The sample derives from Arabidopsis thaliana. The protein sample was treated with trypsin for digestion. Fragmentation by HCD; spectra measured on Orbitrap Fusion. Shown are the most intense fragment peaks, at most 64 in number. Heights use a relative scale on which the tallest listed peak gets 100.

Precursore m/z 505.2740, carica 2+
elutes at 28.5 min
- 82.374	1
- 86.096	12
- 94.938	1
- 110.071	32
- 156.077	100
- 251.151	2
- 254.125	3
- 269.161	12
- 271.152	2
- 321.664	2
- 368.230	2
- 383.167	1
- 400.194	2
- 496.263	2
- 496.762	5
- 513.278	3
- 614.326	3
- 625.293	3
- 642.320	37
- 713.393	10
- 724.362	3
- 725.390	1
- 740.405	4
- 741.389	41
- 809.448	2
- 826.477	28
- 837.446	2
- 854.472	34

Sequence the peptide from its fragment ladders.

The precursor sits at m/z 505.2740 with charge 2+, so the neutral mass is 1008.533 Da.

y ions: C-terminus first, starting mass water plus a proton (19.018):
y1 156.077: +137.059 = H
y2 269.161: +113.084 = L/I
y3 368.230: +99.069 = V
From the last y ion to the whole peptide (MH+): 641.31 = a gap, left open

The b ions, taken from the N-terminus, build up from a proton (1.007):
b2 271.152: +270.145 = possibly N + R
b3 400.194: +129.042 = E
b4 513.278: +113.084 = L/I
b5 642.320: +129.042 = E
b6 741.389: +99.069 = V
b7 854.472: +113.083 = L/I
Beyond the last b ion, up to the whole peptide (MH+, less water): 137.06 = H

That gives [gap 270.145]ELEVLH; these steps do not settle the rest. Any L could be I.

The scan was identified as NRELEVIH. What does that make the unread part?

Gap 270.145 -> NR (270.144)
Total: 1008.535 Da calculated, 1008.533 Da from the precursor.

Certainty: 0.99
Interpreted peaks:
86.10,L/I immonium
110.07,H immonium
156.08,y_1
251.15,y_2-H2O
254.13,b_2-NH3
269.16,y_2
271.15,b_2
321.66,b_5(2+)
368.23,y_3
383.17,b_3-NH3
400.19,b_3
496.76,prec-NH3(2+)
513.28,b_4
614.33,a_5
625.29,b_5-NH3
642.32,b_5
713.39,a_6
724.36,b_6-NH3
741.39,b_6
826.48,a_7
837.45,b_7-NH3
854.47,b_7